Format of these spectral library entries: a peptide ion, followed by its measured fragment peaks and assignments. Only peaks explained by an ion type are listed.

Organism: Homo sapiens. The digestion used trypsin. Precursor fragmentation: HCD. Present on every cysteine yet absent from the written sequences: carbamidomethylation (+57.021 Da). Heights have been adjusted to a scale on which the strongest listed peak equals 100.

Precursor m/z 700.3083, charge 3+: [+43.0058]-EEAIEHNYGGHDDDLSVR
102.055 36 imm. E
110.071 41 imm. H
145.061 36 a_1
173.056 100 b_1
175.119 24 y_1
267.109 14 int EH
302.099 73 b_2
373.135 81 b_3
474.304 36 y_4
478.725 32 y_8++
486.221 10 b_4
507.236 17 y_9++
535.747 19 y_10++
576.264 18 y_15+++
589.330 18 y_5
599.943 45 y_16+++
617.279 10 y_11++
642.958 21 y_17+++
643.291 37 y_17+++ iso1
674.300 46 y_12++
694.307 8 prec-H2O+++
694.633 64 prec-NH3+++
698.281 6 b_12++
704.358 26 y_6
733.821 14 y_13-H2O++
742.829 74 y_13++
798.347 40 y_14-H2O++
807.351 95 y_14++
813.307 9 b_14++
819.385 51 y_7
863.894 64 y_15++
890.905 8 y_16-NH3++
899.412 56 y_16++
954.930 13 y_17-H2O++
963.932 31 y_17++
1013.469 8 y_9
1070.485 27 y_10
1143.473 10 b_10
1233.551 11 y_11
1347.595 8 y_12
Probability correct: 99%